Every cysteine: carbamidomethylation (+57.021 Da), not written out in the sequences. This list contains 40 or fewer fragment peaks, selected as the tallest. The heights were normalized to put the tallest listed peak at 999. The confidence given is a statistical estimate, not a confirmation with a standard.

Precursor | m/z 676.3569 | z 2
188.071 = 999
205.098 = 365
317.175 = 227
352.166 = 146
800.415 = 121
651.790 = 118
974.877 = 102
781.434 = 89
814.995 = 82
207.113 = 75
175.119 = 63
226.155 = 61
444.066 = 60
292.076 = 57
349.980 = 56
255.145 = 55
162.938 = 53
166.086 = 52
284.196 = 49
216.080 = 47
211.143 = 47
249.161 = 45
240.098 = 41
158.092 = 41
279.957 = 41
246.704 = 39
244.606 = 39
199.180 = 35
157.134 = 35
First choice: IPKEQGFLSFW, tentative, 40%; or IPKEQGFISFW, tentative, 40%; or other, speculative, 20%
The I/L forms fit the peaks equally well.
Peak labels, taking the likeliest candidate: 205.10: y1, 211.14: b2, 352.17: y2, 800.42: b7

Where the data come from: Tissue lysis, acetone precipitation, reduction and alkylation, trypsin digestion, ZipTip C18 cleanup; nano-LC on a 50 cm PepMap C18 column with a Q Exactive, data-dependent top-10 HCD, label-free quantification. Experimental condition: organism: Carassius carassius. Proteins were cut into peptides with trypsin. Note that the instrument was Q Exactive.